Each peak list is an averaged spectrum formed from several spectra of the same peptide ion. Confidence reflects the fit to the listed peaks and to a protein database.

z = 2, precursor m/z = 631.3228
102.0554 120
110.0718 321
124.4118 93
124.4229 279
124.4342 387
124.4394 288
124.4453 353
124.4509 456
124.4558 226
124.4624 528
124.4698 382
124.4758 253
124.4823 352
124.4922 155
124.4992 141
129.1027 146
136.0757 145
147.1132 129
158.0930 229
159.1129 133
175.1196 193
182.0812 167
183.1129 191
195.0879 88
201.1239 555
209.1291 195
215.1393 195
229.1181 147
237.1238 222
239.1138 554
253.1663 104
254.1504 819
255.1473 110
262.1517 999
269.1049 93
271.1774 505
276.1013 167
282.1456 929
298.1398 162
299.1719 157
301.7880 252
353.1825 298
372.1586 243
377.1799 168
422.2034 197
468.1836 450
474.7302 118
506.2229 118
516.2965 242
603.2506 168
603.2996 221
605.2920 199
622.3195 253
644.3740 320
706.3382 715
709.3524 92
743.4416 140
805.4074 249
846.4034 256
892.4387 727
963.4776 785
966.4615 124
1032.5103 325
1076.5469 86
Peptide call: (cam)-QLASVTVEDSR - confident
Modifications: carbamidomethylation on the N-terminus
Calculated monoisotopic mass: 1260.6310 Da
Intensity explained: 36%
Cleavages seen: 9 of 10
Interpreted peaks: imm E = 102.0554, a1 = 158.0930, y1 = 175.1196, y2 = 262.1517, a2 = 271.1774, b2-NH3 = 282.1456, b2 = 299.1719, b3-NH3 = 353.1825, y3 = 377.1799, y4 = 506.2229, y5 = 605.2920, precursor-H2O(2+) = 622.3195, y6 = 706.3382, y7 = 805.4074, y8 = 892.4387, y9 = 963.4776

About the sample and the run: The sample is from Escherichia coli. The method of fragmentation was HCD.